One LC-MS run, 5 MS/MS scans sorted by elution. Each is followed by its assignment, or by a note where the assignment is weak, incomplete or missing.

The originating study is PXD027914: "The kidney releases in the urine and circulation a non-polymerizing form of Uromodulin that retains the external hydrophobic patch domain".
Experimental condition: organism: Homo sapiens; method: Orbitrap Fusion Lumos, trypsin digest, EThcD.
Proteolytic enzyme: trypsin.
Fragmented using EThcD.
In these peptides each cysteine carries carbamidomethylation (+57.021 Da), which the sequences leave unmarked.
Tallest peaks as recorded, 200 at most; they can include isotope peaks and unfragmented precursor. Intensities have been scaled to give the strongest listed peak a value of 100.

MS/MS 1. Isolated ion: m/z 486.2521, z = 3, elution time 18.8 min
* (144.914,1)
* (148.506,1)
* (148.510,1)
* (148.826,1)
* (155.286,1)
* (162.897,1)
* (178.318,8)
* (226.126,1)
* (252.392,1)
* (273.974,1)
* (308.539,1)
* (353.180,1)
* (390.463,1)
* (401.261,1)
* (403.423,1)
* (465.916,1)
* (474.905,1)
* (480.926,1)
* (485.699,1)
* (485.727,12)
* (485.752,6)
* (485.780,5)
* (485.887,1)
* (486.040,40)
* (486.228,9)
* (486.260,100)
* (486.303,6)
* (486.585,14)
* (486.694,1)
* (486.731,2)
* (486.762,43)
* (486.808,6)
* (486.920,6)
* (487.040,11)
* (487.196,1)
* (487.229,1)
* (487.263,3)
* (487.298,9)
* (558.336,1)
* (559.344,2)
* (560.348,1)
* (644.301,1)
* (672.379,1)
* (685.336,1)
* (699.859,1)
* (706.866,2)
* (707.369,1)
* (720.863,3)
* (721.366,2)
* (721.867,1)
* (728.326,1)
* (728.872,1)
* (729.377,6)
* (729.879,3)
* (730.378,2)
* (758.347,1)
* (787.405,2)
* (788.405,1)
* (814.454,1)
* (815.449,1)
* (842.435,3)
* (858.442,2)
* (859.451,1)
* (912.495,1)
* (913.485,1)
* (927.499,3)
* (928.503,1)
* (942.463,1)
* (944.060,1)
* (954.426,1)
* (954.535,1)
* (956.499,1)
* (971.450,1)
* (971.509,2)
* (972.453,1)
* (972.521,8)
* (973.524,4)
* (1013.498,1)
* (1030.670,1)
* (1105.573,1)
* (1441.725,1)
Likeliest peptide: RLNDALNQYHGR (confidence 60%)
Annotated peaks: 353.180 z3, 401.261 c3, 644.301 z5, 728.872 p 2+, 758.347 z6, 814.454 c7, 942.463 z8, 1105.573 c9

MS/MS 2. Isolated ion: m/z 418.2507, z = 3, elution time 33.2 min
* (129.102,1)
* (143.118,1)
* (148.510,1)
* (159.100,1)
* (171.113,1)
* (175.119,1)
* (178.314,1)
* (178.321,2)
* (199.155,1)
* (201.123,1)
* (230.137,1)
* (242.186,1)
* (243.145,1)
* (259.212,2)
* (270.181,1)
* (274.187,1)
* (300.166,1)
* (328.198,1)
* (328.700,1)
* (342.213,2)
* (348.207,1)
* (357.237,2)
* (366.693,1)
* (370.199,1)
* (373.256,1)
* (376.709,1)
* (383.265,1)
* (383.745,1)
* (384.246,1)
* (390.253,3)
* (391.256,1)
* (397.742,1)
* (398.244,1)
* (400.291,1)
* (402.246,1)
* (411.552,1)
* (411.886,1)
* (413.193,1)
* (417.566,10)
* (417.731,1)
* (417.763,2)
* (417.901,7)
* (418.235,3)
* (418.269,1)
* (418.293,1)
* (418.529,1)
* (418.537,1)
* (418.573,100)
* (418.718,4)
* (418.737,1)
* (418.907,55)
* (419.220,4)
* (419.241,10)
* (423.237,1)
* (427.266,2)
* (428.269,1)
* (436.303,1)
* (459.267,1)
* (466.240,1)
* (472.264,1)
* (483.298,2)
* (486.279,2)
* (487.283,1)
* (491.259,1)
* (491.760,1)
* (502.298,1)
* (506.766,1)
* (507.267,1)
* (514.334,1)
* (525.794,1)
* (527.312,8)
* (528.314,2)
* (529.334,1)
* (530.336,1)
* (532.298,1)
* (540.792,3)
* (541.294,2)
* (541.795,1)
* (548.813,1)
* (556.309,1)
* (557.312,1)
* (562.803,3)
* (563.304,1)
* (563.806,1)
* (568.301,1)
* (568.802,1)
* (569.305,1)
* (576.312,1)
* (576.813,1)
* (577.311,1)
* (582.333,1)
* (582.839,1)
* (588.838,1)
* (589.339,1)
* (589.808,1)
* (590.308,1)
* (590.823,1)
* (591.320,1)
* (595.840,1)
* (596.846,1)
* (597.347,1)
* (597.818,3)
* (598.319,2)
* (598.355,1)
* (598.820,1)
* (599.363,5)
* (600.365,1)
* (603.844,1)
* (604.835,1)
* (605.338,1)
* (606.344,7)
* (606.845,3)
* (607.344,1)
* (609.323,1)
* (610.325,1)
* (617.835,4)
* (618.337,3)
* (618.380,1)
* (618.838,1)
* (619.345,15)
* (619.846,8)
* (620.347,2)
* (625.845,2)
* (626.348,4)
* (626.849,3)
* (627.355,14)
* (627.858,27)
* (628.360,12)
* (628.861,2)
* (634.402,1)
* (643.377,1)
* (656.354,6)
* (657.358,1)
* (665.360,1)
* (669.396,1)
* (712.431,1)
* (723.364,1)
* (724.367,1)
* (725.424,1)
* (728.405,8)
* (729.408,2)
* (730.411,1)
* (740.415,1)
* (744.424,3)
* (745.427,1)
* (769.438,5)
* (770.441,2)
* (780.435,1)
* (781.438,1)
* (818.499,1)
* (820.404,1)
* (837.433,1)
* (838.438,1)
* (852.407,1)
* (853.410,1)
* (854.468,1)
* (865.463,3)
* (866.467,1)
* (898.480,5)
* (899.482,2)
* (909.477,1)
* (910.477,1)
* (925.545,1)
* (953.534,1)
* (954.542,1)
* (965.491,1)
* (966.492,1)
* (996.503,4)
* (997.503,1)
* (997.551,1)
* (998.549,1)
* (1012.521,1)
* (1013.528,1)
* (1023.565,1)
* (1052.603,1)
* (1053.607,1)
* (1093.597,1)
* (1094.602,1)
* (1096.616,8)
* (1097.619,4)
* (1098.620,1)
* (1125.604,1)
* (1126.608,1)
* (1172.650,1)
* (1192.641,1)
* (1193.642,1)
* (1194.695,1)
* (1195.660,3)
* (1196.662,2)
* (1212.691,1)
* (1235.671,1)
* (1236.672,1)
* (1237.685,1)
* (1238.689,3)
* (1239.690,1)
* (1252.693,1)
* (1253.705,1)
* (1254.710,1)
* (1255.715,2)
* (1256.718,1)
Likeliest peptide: no peptide assigned

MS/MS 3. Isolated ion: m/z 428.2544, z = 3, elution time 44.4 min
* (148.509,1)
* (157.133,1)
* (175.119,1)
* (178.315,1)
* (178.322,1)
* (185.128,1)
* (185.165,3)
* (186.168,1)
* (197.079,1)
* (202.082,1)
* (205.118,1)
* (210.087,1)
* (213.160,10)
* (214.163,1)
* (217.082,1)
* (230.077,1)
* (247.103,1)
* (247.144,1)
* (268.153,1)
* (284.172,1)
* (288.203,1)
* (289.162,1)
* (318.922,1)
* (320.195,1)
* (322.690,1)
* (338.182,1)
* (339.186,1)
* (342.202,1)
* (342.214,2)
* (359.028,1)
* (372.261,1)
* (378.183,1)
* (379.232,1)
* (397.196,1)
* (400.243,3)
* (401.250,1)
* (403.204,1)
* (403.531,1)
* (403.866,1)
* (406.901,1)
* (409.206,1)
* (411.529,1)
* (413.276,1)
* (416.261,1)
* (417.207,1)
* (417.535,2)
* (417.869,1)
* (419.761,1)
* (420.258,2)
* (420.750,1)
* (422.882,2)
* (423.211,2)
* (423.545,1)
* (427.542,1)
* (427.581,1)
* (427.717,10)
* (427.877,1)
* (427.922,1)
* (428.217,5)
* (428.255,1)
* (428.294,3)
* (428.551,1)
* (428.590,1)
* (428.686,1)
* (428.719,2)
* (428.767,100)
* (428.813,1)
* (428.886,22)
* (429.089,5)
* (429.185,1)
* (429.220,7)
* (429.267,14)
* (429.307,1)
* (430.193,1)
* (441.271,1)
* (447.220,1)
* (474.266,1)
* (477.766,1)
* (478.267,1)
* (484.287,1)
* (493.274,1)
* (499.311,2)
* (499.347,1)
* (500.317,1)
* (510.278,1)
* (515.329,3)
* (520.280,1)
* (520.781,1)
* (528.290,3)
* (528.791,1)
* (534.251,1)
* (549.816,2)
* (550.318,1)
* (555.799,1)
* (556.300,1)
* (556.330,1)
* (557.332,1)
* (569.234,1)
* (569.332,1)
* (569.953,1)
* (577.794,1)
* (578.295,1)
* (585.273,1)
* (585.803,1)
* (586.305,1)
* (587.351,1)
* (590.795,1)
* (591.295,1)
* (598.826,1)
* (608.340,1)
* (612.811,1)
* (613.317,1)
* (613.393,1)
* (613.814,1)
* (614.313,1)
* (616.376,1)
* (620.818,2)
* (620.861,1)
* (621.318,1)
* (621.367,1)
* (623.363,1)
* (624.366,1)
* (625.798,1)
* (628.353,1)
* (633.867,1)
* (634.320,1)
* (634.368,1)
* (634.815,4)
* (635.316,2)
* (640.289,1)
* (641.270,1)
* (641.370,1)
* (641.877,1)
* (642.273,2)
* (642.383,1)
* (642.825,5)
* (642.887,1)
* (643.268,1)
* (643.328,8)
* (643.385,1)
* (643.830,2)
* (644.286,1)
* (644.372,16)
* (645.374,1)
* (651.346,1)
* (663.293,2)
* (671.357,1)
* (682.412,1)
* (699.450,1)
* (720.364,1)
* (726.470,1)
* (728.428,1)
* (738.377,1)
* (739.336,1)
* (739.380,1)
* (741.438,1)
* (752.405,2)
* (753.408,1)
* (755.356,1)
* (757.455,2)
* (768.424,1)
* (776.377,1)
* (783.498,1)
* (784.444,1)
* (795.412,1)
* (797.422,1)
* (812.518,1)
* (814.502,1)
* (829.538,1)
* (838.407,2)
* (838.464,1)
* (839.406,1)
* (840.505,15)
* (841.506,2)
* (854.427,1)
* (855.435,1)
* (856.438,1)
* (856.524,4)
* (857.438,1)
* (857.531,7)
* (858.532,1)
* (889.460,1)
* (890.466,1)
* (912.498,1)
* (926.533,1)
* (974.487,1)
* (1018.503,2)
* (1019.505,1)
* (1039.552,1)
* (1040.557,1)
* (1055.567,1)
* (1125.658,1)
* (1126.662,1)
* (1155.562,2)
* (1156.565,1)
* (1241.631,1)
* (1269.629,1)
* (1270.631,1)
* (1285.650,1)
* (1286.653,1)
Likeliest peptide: ALLGQLDTPAKR (confidence 40%)
Annotated peaks: 157.133 a2, 175.119 y1, 185.128 b2, 288.203 z2+H, 372.261 c4, 428.255 p 3+, 428.590 p 3+ isotope, 493.274 y9 2+, 499.311 c5-H, 500.317 c5-H isotope, 549.816 y10 2+, 550.318 y10 2+ isotope, 556.330 z5, 557.332 z5 isotope, 641.877 p 2+, 642.383 p 2+ isotope, 642.887 p 2+ 2nd isotope, 643.385 p 2+ 3rd isotope, 671.357 z6, 728.428 c7, 784.444 z7, 912.498 z8, 926.533 c9, 1125.658 c11, 1126.662 c11 isotope

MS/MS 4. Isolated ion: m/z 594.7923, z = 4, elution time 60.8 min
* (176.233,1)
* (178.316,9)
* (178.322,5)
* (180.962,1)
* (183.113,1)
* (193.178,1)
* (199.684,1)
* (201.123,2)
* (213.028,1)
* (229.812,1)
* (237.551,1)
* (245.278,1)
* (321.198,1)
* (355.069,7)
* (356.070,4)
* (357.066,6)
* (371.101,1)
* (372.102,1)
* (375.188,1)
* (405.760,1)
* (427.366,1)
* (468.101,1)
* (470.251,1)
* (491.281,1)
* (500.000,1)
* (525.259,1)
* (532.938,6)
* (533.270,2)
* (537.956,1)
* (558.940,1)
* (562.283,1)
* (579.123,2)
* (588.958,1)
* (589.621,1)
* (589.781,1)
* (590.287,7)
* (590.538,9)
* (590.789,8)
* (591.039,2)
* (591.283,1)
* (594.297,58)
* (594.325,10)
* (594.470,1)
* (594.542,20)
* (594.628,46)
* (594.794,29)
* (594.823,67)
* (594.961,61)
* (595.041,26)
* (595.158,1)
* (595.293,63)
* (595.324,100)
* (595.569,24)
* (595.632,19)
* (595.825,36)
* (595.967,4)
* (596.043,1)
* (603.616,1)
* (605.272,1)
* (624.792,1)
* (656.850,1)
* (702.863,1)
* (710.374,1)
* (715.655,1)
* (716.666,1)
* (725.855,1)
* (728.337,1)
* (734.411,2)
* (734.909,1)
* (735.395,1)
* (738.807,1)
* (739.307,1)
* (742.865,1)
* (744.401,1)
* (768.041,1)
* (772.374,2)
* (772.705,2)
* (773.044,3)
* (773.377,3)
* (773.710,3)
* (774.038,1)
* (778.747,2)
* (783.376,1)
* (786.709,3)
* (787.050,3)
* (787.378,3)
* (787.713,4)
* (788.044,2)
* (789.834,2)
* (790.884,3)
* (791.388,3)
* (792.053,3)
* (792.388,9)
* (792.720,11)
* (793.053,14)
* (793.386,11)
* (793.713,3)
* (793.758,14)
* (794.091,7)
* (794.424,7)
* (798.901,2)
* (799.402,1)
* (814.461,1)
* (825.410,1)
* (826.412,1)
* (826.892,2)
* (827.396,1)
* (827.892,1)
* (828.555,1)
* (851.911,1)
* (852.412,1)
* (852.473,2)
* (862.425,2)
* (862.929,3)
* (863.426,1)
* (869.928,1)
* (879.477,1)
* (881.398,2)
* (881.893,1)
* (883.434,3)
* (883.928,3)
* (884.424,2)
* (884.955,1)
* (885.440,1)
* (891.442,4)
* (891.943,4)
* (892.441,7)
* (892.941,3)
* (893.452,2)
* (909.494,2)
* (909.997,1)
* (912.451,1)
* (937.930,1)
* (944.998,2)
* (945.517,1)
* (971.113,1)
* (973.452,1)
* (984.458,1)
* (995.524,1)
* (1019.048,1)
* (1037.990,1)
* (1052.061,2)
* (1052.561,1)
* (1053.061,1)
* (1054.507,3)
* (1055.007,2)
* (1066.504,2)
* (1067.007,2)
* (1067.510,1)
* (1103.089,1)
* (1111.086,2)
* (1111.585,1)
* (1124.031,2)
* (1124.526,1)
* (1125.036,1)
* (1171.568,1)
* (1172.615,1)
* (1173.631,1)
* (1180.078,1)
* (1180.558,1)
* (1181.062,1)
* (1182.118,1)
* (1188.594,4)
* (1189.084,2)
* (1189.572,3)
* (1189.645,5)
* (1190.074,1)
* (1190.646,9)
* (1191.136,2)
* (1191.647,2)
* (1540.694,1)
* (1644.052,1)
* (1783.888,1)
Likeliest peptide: not identified

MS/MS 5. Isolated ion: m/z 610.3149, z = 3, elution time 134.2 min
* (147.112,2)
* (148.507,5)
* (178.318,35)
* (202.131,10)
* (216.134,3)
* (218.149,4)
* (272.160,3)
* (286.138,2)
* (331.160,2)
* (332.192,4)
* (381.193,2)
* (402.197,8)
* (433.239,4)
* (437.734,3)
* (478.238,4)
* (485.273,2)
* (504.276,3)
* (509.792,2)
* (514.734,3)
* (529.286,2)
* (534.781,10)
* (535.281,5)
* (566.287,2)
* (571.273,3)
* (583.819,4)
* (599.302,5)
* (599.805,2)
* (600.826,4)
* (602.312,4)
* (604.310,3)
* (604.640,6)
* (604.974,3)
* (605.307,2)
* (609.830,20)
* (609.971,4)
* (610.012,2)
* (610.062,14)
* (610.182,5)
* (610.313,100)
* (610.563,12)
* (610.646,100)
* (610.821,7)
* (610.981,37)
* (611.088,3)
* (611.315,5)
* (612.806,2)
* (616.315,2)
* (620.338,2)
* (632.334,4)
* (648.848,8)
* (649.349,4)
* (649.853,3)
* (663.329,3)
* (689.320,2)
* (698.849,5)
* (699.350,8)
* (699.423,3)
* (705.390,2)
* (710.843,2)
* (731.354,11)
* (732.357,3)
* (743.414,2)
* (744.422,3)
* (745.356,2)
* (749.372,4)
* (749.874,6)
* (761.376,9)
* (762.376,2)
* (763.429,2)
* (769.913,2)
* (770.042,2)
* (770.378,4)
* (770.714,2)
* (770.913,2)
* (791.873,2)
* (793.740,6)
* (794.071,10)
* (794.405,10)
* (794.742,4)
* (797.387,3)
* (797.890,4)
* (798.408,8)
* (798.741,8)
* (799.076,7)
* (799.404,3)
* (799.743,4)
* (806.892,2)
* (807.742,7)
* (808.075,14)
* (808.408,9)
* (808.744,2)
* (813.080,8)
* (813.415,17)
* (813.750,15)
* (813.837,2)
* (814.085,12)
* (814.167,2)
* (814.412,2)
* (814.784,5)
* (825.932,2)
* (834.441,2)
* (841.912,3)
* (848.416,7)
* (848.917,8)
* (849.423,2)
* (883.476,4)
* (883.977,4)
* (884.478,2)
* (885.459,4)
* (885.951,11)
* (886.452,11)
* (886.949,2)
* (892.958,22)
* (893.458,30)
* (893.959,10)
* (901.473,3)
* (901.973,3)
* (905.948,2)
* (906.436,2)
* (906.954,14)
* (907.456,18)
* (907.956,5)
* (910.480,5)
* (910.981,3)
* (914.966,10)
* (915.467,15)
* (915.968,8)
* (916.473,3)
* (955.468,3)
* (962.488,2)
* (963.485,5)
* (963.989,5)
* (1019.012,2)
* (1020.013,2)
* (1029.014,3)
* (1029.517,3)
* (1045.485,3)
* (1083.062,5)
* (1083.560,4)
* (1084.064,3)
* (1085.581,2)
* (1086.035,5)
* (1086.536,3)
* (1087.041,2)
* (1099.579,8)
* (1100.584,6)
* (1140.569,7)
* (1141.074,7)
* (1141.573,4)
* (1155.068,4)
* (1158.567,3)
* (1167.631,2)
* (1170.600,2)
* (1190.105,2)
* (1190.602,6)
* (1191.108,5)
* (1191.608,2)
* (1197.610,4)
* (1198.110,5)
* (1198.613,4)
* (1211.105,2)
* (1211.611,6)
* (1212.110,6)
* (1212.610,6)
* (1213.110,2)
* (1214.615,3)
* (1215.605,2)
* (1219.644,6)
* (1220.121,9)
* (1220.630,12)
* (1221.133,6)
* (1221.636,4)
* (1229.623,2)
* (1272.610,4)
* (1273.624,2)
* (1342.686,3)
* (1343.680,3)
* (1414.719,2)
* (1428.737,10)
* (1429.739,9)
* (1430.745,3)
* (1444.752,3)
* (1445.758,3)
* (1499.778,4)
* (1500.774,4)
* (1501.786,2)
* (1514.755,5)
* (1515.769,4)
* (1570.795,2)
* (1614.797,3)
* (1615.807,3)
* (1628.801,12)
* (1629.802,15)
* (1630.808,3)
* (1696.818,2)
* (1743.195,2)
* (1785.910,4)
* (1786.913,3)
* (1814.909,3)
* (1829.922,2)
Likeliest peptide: TPDASIEQLLEQATNAK (confidence 99%)
Annotated peaks: 147.112 y1, 202.131 z2, 216.134 c2, 218.149 y2, 272.160 int ASI, 286.138 a3, 331.160 c3, 332.192 y3, 381.193 y7 2+, 402.197 c4, 433.239 y4, 437.734 y8 2+, 485.273 y9-H2O 2+, 504.276 y5, 602.312 c6, 604.310 p-H2O 3+, 604.640 p-NH3 3+, 604.974 p-NH3 3+ isotope, 605.307 p-NH3 3+ 2nd isotope, 610.313 p 3+, 610.646 p 3+ isotope, 610.981 p 3+ 2nd isotope, 611.315 p 3+ 3rd isotope, 616.315 z6, 632.334 y6, 731.354 c7, 732.357 c7 isotope, 745.356 z7, 761.376 y7, 762.376 y7 isotope, 914.966 p 2+, 915.467 p 2+ isotope, 915.968 p 2+ 2nd isotope, 916.473 p 2+ 3rd isotope, 955.468 b9, 1085.581 c10, 1099.579 z10, 1100.584 z10+H, 1214.615 c11, 1342.686 c12, 1343.680 c12 isotope, 1428.737 z13, 1429.739 z13+H, 1430.745 z13+H isotope, 1444.752 y13, 1445.758 y13 isotope, 1499.778 z14, 1500.774 z14 isotope, 1501.786 z14 2nd isotope, 1514.755 c14, 1515.769 c14 isotope, 1614.797 z15, 1615.807 z15+H, 1628.801 c15, 1629.802 c15 isotope, 1630.808 c15 2nd isotope